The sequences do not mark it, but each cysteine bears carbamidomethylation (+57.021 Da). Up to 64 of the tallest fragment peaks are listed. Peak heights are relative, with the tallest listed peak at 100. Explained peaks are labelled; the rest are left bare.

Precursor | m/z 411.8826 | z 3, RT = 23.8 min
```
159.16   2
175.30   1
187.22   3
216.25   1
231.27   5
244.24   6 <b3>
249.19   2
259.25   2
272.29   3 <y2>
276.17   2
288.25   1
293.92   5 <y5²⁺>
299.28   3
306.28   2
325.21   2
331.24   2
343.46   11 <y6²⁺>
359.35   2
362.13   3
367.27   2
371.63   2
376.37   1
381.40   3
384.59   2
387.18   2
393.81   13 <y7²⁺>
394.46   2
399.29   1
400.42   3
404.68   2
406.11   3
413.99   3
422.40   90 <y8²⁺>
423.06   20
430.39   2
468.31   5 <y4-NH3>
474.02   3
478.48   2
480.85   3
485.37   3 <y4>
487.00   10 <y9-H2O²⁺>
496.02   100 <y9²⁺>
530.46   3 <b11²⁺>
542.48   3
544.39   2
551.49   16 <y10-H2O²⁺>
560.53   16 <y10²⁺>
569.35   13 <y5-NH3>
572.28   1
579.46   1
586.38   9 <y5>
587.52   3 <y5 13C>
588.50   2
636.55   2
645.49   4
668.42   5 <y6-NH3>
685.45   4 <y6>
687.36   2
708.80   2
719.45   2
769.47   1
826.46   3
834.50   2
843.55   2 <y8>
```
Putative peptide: GGEFGTVTGRPR
ID confidence: 99%
Competing matches: none in contention
Chemical formula: C52H84N18O17
Error: -0.2 ppm
Intensity explained: 73%
Bonds covered: 9 of 11
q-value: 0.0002
Residues whose order the peaks leave open: G9-R10

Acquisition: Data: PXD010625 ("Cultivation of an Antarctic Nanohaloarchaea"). Sample conditions: run type: fraction series; organism: Candidatus Nanohaloarchaeum antarcticus with Halorubrum lacusprofundi (enrichment co-culture); material: cells (whole cell protein extract); extract: SDS-PAGE gel slice, in-gel trypsin digest; fraction: gel slice 52-95 kDa. Peptides were generated by digestion with trypsin. Note that the instrument was Orbitrap Fusion Lumos. Low-resolution MS/MS; allow 0.5 m/z on fragment masses.